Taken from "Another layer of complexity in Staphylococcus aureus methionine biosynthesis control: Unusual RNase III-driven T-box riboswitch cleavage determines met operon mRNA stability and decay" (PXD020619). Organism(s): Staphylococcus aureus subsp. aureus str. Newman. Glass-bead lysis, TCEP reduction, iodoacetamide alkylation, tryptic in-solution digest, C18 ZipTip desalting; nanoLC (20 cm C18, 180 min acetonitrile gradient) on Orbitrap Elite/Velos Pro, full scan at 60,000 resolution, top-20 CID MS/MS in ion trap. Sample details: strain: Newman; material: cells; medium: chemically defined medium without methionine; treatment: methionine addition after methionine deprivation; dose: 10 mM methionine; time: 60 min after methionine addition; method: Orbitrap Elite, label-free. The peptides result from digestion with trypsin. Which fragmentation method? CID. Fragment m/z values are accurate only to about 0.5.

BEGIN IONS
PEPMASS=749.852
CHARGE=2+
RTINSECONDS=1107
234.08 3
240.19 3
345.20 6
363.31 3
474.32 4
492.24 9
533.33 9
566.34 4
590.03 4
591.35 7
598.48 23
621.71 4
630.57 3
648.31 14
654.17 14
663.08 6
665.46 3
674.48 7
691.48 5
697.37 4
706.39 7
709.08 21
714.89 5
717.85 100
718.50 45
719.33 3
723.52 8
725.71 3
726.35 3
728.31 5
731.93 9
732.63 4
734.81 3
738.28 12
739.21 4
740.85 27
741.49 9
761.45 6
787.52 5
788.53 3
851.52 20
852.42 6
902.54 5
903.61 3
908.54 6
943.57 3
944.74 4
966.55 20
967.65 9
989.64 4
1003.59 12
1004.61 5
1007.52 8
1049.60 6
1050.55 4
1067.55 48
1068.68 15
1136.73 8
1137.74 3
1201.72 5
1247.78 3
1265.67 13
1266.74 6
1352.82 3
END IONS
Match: SSEKTDLM[Oxidation]VEESK (0.99)
PTMs: oxidation on M8 | Chemical formula: C60H103N15O27S | Calculated mass: 1497.6869 Da | Share of listed intensity explained: 47% | Backbone bonds with an ion: 10 of 12 | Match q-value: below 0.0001 | From protein: 6-phosphogluconate dehydrogenase, decarboxylating (gnd, Q931R3) | Taxon: Staphylococcus aureus | Measured neutral mass: 1497.689 Da | Residues whose order the peaks leave open: S2-E3, S12-K13
Matched peaks:
* 234.08 = y2
* 363.31 = y3
* 492.24 = y4
* 591.35 = y5
* 738.28 = y6
* 851.52 = y7
* 966.55 = y8
* 1067.55 = y9
* 598.48 = y10^2+
* 706.39 = y12^2+
* 533.33 = b5
* 648.31 = b6
* 761.45 = b7
* 908.54 = b8
* 1007.52 = b9
* 1265.67 = b11
* 345.20 = y3-H2O
* 474.32 = y4-H2O
* 1049.60 = y9-H2O
* 989.64 = b9-H2O
* 740.85 = parent-H2O^2+
* 739.21 = y6 isotope
* 852.42 = y7 isotope
* 967.65 = y8 isotope
* 1068.68 = y9 isotope
* 1266.74 = b11 isotope